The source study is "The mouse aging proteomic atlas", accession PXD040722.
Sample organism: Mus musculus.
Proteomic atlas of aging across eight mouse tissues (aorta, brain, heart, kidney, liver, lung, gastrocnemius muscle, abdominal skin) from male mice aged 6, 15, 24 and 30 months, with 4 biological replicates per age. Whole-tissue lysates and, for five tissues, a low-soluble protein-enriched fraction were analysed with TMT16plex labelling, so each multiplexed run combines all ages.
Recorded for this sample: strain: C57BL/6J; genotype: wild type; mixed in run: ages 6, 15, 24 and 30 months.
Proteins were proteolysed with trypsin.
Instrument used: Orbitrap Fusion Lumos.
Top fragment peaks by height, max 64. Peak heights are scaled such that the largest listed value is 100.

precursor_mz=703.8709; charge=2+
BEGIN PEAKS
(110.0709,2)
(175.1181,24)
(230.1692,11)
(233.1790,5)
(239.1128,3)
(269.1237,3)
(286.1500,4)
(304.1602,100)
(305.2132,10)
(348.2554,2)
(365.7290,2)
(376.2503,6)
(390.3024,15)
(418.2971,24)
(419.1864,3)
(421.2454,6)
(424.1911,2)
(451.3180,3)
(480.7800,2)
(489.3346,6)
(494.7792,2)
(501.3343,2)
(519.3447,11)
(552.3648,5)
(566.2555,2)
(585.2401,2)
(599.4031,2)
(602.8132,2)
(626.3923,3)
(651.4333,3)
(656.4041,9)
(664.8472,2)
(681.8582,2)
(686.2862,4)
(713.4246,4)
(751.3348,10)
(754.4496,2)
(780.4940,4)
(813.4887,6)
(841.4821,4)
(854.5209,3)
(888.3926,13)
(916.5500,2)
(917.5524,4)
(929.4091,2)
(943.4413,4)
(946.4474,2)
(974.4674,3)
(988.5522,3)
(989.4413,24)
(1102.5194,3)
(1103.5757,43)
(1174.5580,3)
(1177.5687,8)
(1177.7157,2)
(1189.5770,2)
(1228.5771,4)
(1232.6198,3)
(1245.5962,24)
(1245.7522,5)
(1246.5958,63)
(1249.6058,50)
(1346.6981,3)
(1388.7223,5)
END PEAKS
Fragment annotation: 175.1181 is y1 +R; 304.1602 is y2 +E; 419.1864 is y3 +D; 566.2555 is y4 +F; 751.3348 is y6 +GQ; 888.3926 is y7 +H; 989.4413 is y8 +T; 418.2971 is b1 +[TMTpro]-I; 519.3447 is b2 +T; 656.4041 is b3 +H; 713.4246 is b4 +G; 841.4821 is b5 +Q; 421.2454 is b5++; 988.5522 is b6 +F; 494.7792 is b6++; 1103.5757 is b7 +D; 1232.6198 is b8 +E; 286.1500 is y2-H2O; 501.3343 is b2-H2O; 390.3024 is a1; 813.4887 is a5; 239.1128 is internal-TH; 424.1911 is internal-THGQ; 110.0709 is immonium H; 305.2132 is whole tag
Candidate peptides: {"[TMTpro]-ITHGQFDER": "99%"}
Modified residues: a TMTpro tag on the N-terminus
Share of listed intensity explained: 56%
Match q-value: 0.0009
From protein: Creatine kinase S-type, mitochondrial (Ckmt2, Q6P8J7)
Location: 150-158
Neutral mass: 1405.727 Da
Order taken from the database: none